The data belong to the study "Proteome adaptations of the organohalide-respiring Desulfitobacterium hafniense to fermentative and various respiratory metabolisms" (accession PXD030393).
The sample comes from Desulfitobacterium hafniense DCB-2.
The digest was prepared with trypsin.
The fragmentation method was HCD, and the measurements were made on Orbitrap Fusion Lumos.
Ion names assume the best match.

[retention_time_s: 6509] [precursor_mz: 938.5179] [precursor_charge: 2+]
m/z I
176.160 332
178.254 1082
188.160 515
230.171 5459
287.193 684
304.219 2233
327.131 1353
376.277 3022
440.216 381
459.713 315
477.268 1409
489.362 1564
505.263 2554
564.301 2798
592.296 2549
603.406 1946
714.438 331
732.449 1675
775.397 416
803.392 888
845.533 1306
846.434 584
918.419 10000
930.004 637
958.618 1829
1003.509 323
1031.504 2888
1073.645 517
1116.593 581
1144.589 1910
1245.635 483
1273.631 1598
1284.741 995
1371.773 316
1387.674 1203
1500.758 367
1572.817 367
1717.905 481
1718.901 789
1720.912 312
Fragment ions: {"376.277": "y1", "489.362": "y2", "603.406": "y3", "732.449": "y4", "845.533": "y5", "958.618": "y6", "1073.645": "y7", "1284.741": "y9", "1371.773": "y10", "287.193": "b1", "505.263": "b2", "592.296": "b3", "803.392": "b5", "918.419": "b6", "1031.504": "b7", "1144.589": "b8", "1273.631": "b9", "1387.674": "b10", "1500.758": "b11", "714.438": "y4-H2O", "1572.817": "y11-NH3", "477.268": "a2", "564.301": "a3", "775.397": "a5", "1003.509": "a7", "1116.593": "a8", "1245.635": "a9", "930.004": "precursor-NH3 2+", "327.131": "PND internal", "440.216": "PNDL internal", "230.171": "whole tag"}
Top candidate: [+229.1629]-GW[+31.9898]SPNDLLENLK[+229.1629] [fairly confident]
Theoretical neutral mass: 1875.0144 Da
Precursor mass error: +3.7 ppm
Matched intensity: 89%
Source protein: Electron-transferring-flavoprotein dehydrogenase (Dhaf_2774, B8FX79)
Position in protein: 248-259
Protein's organism: Desulfitobacterium hafniense
Observed mass: 1875.021 Da